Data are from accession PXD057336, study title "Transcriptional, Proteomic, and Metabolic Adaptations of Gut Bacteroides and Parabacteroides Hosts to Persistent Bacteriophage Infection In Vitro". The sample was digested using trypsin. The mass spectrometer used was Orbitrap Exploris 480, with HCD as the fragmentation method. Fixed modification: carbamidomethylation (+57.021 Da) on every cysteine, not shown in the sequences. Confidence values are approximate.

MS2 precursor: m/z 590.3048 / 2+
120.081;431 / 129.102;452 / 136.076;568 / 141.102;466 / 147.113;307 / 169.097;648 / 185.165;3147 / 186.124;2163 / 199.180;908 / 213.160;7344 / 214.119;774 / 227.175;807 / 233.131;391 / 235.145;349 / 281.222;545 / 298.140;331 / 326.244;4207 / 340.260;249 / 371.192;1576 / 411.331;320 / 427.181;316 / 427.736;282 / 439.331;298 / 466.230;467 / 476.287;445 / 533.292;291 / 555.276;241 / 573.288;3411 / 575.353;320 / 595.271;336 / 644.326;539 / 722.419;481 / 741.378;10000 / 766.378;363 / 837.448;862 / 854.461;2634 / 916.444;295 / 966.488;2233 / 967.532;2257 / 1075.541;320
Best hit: NVEDFVSLTR
How sure: 99%
PTMs: none; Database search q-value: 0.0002; Stretches of unproven order: S7-R10
Fragment ions: Imm-F = 120.081, a2 = 186.124, b2 = 214.119, y4 = 476.287, y9++ = 533.292, y5 = 575.353, y6 = 722.419, y7 = 837.448, y8 = 966.488
Apparently also in the isolation window: VLILPAPAEEK (2+, m/z 590.35): y1 = 147.113, b2 = 213.160, b3 = 326.244, b4 = 439.331, y5 = 573.288, y6 = 644.326, y7 = 741.378, y8 = 854.461